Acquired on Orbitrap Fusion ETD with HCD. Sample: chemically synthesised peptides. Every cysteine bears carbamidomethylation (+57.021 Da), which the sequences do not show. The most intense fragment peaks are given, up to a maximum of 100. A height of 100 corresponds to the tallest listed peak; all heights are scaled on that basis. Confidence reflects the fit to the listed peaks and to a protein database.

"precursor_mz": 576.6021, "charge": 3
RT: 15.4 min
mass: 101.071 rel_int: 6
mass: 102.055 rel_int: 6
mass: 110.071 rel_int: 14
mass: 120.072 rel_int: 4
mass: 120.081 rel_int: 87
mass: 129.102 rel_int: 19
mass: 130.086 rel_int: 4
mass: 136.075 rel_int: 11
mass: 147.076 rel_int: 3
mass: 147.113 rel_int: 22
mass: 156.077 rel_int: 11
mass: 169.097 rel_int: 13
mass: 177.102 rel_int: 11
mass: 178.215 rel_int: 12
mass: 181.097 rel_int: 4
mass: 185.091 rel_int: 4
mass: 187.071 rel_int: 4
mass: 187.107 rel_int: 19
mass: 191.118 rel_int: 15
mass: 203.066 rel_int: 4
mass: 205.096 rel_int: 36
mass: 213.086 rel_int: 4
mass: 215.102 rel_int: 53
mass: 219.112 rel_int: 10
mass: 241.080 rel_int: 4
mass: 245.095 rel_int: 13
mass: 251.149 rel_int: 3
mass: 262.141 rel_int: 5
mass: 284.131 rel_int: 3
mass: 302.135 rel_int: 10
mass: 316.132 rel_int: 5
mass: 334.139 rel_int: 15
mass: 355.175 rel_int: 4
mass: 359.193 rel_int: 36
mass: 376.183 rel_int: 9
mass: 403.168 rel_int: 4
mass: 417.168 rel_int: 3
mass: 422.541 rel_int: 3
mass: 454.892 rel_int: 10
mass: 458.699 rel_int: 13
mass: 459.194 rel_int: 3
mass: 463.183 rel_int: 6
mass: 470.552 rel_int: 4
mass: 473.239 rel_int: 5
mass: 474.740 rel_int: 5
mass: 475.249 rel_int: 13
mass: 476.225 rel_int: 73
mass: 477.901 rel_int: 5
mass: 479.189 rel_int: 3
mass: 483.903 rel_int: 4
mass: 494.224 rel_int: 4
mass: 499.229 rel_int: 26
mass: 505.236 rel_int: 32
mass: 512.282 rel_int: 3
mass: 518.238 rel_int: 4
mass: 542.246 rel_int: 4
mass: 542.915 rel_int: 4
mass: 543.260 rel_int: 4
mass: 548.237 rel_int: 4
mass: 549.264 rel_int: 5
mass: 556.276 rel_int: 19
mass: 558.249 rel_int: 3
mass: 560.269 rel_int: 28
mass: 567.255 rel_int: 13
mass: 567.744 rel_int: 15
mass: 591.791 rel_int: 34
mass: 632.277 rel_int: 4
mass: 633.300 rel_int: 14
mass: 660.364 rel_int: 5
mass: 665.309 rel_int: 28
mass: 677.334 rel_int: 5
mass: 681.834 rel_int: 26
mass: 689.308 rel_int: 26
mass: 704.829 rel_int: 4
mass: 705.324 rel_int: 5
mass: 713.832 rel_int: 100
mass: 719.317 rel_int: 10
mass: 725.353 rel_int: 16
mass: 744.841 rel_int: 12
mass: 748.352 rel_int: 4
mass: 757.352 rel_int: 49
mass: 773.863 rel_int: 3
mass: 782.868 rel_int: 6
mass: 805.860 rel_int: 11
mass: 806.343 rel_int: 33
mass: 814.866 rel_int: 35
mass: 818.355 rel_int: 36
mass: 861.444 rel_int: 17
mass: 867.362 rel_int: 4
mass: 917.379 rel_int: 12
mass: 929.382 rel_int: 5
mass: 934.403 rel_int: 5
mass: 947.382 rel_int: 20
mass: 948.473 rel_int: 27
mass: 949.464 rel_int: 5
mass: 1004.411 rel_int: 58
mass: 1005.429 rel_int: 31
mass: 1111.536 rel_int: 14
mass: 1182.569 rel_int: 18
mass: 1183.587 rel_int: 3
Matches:
* VDSPM[+15.9949]AYSSNGKVNDK (99%)
Chemical formula: C71H114N20O28S; Calculated mass: 1726.7832 Da; Bond coverage: 13 of 15; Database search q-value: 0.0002; Precursor neutral mass: 1726.784 Da; Order taken from the database: S9-N10, G11-K12
Interpreted peaks:
129.102 y1-H2O
130.086 y1-NH3
136.075 imm(Y)
147.113 y1
187.107 a2
215.102 b2
262.141 y2
302.135 b3
316.132 internal-PM[+15.9949]A
376.183 y3
403.168 internal-SPM[+15.9949]A
474.740 y9++
475.249 y4
476.225 y13+++
479.189 internal-PM[+15.9949]AY
505.236 y14+++
556.276 y10++
591.791 y11++
660.364 y6
665.309 y12++
681.834 y13-CH4SO++
704.829 y13-H2O++
705.324 y13-NH3++
713.832 y13++
725.353 y14-CH4SO++
748.352 y14-H2O++
757.352 y14++
782.868 y15-CH4SO++
805.860 y15-H2O++
806.343 y15-NH3++
814.866 y15++
861.444 y8
867.362 b8
948.473 y9
949.464 y9 isotope
1111.536 y10
1182.569 y11
1183.587 y11 isotope